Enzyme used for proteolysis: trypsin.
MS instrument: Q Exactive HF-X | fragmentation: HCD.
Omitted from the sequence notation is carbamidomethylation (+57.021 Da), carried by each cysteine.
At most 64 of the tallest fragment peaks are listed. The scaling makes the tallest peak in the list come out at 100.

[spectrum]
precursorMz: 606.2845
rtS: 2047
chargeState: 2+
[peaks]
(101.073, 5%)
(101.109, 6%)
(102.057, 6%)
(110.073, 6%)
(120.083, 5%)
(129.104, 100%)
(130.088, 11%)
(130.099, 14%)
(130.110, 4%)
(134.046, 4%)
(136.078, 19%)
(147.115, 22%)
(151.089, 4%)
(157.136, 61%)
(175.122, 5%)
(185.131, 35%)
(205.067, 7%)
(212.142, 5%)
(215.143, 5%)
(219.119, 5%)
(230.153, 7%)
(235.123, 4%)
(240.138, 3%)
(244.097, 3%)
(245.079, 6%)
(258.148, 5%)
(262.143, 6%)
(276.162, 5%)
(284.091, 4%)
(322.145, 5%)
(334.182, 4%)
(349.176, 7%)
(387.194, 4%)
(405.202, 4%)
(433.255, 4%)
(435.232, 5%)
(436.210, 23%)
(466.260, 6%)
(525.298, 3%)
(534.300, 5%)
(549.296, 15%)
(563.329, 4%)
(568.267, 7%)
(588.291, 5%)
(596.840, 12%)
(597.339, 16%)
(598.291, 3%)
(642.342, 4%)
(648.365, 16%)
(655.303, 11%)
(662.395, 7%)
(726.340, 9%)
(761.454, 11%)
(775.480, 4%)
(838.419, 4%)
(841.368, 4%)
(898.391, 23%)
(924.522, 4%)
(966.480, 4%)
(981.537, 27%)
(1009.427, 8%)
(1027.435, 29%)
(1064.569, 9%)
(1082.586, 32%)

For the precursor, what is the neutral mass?
A neutral mass of 1210.554 Da follows from (m/z − 1.00728) × 2.

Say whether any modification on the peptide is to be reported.
The answer is no.

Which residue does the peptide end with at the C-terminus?
Lysine, K.

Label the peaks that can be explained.
y1 = 147.115, y2 = 276.162, y3 = 405.202, y4 = 568.267, y5 = 655.303, y6 = 726.340, y7 = 841.368, y8 = 898.391, y9 = 1027.435, b2 = 185.131, y1-18 = 129.104, y1-17 = 130.088, y2-18 = 258.148, y3-18 = 387.194, y9-18 = 1009.427, a2 = 157.136, int(GDA) = 244.097, int(ASY) = 322.145, Imm-K = 101.109, Imm-E = 102.057, Imm-Y = 136.078

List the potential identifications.
1. ALEGDASYEEK	near certain
Apparently also in the isolation window: KTGYIVISSDK, charge 2, m/z 605.85; its peaks: b2 = 230.153, y2 = 262.143, y3 = 349.176, y4 = 436.210, y5 = 549.296, b5 = 563.329, y6 = 648.365, b6 = 662.395, y7 = 761.454, b7 = 775.480, y8 = 924.522, y9 = 981.537, b10 = 1064.569, y10 = 1082.586